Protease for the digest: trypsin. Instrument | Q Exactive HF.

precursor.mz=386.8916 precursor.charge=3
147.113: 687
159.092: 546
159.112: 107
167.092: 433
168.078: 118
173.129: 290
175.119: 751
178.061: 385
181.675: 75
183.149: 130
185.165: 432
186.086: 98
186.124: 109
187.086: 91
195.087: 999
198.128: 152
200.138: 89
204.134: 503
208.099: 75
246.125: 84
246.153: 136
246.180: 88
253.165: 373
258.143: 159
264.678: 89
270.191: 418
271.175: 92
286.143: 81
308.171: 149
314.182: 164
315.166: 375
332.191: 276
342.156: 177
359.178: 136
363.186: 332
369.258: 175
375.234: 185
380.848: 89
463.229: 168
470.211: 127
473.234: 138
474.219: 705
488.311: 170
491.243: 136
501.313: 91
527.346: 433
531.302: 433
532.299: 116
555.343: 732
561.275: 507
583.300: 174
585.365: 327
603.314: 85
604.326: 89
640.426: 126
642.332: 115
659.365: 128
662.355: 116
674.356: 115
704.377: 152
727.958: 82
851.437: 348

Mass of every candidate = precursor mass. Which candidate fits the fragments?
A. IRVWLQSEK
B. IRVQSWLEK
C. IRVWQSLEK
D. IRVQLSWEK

A, which is IRVWLQSEK.

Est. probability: 99%
Annotated peaks: 555.343 b(4), 474.219 y(4)-NH3, 147.113 y(1), 159.092 imm W, 527.346 a(4), 270.191 b(2), 253.165 b(2)-NH3, 363.186 y(3), 369.258 b(3), 258.143 y(2)-H2O, 473.234 y(4)-H2O, 491.243 y(4), 604.326 y(5), 246.125 y(4)(2+)